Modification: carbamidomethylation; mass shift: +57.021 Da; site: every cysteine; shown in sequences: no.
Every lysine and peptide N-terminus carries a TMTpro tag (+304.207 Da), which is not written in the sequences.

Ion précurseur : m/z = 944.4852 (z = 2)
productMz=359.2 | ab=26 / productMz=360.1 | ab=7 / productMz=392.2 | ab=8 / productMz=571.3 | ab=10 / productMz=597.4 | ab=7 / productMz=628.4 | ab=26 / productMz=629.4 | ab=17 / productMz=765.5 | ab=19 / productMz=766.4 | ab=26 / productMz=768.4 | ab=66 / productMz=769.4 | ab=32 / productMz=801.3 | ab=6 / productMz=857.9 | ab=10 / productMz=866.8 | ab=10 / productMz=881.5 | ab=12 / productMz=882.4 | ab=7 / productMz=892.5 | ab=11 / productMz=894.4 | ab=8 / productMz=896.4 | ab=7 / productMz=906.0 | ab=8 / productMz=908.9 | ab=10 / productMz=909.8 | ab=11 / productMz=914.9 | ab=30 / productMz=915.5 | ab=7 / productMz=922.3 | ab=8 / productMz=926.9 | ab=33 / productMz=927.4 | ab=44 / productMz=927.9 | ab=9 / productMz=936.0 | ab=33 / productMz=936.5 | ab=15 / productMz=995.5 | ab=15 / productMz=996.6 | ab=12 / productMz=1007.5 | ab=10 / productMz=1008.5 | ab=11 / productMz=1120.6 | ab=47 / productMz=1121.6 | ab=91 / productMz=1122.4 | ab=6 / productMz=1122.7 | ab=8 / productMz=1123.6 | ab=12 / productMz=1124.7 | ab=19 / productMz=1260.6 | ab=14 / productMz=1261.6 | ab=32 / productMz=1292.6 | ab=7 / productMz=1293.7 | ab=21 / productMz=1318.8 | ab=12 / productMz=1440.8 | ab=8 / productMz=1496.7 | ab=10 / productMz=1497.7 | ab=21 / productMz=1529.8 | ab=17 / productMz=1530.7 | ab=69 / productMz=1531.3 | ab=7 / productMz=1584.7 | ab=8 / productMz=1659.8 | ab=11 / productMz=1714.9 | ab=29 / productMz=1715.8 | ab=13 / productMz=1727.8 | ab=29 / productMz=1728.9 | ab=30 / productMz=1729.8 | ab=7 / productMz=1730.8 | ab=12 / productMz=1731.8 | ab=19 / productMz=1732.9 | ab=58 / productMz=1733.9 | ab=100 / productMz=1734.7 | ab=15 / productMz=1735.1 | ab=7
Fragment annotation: 359.2 y_3 +AIR | 571.3 y_5 +PD | 628.4 y_6 +G | 765.5 y_7 +H | 1007.5 y_9 +NQ | 1120.6 y_10 +L | 1292.6 y_12 +GD | 1496.7 y_14 +GF | 392.2 b_1 +S | 768.4 b_5 | 881.5 b_6 +L | 995.5 b_7 +N | 1123.6 b_8 +Q | 1260.6 b_9 +H | 1529.8 b_12 +GPD | 360.1 y_3 13C | 769.4 b_5 13C | 882.4 b_6 13C
Candidate peptides: {"SGFGDLNQHGPDAIR": "99%"}
Formula: C75[13C]7H127N23[15N]2O26 | Calculated monoisotopic mass: 1886.9560 Da | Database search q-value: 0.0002 | Source protein: methylmalonate-semialdehyde dehydrogenase (CoA acylating) (KY5_7614, A0A291QM61) | Location: 457-471 | Taxon: Streptomyces formicae | Neutral mass: 1886.956 Da | Stretches of unproven order: G2-F3, G4-D5, P11-D12, A13-R15

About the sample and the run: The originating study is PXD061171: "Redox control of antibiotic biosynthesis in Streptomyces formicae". The sample was taken from Streptomyces formicae. The sample: material: whole-cell biomass; medium: SFM agar; time: 5 days growth. Peptides were produced with trypsin as the protease. Instrument = Orbitrap Eclipse; fragmentation = CID. Expect fragment mass errors of up to 0.5 m/z.